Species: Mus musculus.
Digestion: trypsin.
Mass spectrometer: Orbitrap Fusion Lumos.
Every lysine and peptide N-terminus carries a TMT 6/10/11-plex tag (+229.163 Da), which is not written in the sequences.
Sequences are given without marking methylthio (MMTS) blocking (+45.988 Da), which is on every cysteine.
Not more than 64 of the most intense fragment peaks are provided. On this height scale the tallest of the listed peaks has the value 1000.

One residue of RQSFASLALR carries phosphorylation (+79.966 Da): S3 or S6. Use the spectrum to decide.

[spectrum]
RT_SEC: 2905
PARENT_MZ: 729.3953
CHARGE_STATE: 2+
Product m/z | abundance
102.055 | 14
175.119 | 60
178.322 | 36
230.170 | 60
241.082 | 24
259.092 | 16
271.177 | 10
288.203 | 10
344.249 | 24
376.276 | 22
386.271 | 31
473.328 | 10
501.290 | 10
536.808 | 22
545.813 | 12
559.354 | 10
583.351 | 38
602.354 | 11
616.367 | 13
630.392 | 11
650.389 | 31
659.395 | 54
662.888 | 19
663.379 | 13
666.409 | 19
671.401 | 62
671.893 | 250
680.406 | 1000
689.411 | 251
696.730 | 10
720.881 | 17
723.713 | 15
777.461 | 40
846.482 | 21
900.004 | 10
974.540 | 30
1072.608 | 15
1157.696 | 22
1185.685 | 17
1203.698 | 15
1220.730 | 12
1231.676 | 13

Site assignment: S3 (RQS(+79.97)FASLALR). Evidence: y5 at 559.354, y6 at 630.392 and y7 at 777.461. Fits S3. Does not fit S6.

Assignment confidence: almost certain
Assignments:
  175.119 y1
  288.203 y2
  559.354 y5
  630.392 y6
  777.461 y7
  386.271 b1
  271.177 y2-NH3
  846.482 y8-H3PO4
  974.540 y9-H3PO4
  583.351 b3-H3PO4
  501.290 b7-H3PO4²⁺
  1072.608 b8-H3PO4
  536.808 b8-H3PO4²⁺
  1185.685 b9-H3PO4
  680.406 p-H3PO4²⁺
  720.881 p-NH3²⁺
  230.170 whole tag